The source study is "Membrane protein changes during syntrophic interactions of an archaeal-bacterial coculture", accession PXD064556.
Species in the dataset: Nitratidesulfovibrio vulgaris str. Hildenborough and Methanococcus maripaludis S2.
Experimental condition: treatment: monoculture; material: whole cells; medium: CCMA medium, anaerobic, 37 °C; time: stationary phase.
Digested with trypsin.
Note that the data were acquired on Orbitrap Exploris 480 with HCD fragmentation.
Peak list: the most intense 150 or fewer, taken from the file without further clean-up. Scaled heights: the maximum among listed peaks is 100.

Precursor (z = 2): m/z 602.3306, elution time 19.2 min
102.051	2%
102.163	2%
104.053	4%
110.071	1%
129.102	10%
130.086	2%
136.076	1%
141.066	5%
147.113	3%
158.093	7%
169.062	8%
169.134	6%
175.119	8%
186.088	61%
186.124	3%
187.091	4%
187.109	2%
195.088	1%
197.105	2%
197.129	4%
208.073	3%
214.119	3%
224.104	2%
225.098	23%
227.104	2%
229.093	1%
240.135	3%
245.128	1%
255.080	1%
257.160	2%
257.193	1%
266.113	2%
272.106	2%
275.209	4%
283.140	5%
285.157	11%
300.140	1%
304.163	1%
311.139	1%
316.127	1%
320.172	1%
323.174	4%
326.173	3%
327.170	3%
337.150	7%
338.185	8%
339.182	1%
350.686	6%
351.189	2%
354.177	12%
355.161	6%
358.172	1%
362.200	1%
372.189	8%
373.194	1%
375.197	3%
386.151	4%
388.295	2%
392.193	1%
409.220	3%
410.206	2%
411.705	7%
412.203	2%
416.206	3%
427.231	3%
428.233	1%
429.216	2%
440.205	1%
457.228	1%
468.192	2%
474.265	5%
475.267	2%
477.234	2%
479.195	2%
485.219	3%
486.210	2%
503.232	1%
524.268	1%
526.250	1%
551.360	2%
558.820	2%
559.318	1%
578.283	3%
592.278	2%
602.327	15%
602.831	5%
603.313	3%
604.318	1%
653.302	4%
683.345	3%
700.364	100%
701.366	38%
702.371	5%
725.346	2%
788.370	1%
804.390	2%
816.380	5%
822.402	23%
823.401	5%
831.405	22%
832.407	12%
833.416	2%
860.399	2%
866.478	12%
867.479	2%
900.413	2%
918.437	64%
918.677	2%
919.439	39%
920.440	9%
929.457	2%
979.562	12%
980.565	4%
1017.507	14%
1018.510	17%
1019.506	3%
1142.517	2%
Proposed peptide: SHIWEYIKK (0.90)
PTMs: none; Chemical formula: C58H86N14O14; Bond coverage: 8 of 8; Source protein: ABC transporter ATP binding protein family member (MMP0167, Q6M0V1); Position in protein: 171-179; Organism: Methanococcus maripaludis; Precursor neutral mass: 1202.647 Da
Assigned peaks: 147.113 [y1] | 275.209 [y2] | 388.295 [y3] | 551.360 [y4] | 866.478 [y6] | 979.562 [y7] | 558.820 [y8++] | 225.098 [b2] | 338.185 [b3] | 524.268 [b4] | 653.302 [b5] | 816.380 [b6] | 929.457 [b7] | 129.102 [y1-H2O] | 130.086 [y1-NH3] | 320.172 [b3-H2O] | 197.105 [a2] | 110.071 [H immonium] | 136.076 [Y immonium] | 559.318 [y8++ M+1] | 867.479 [y6 M+1] | 980.565 [y7 M+1]
Further peaks fit a co-eluting peptide: ANVSMPEVAER [z=2] - 175.119 [y1] | 186.088 [b2] | 285.157 [b3] | 304.163 [y2] | 372.189 [b4] | 503.232 [b5] | 603.313 [y5] | 700.364 [y6] | 831.405 [y7] | 918.437 [y8] | 1017.507 [y9]